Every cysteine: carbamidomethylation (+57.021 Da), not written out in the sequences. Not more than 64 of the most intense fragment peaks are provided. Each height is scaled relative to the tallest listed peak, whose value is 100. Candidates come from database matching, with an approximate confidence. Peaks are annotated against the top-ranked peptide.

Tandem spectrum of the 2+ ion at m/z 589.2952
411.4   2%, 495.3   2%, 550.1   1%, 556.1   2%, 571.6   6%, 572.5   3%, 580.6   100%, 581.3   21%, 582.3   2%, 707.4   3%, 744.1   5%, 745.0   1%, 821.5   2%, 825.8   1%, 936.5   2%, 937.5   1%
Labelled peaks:
mz,ion
495.3,y4
707.4,y6 +PD
411.4,y7++ +N
936.5,y8 +D
580.6,precursor-H2O++
937.5,y8 13C
Sequence: QIDNPDYKGK
Confidence: highly likely
Competing matches: nothing close
PTMs: none
Theoretical neutral mass: 1176.5775 Da
Error: -1.4 ppm
Explained intensity: 71%
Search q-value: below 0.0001
Residues the ladder does not order: Q1-I2, P5-D6, Y7-K10

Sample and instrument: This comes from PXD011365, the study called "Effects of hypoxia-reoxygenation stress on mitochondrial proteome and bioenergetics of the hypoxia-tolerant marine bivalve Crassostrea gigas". The sample analysed here came from Magallana gigas. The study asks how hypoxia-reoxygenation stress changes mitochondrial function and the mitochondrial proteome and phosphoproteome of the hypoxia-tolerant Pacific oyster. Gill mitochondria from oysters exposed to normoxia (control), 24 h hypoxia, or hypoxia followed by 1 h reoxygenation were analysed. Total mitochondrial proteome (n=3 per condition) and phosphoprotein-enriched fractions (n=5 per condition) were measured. Sample conditions: material: gill mitochondria; extract: phosphoprotein-enriched mitochondrial proteins. Proteins were digested with trypsin. Fragments were measured at unit resolution, so match them within 0.5 m/z.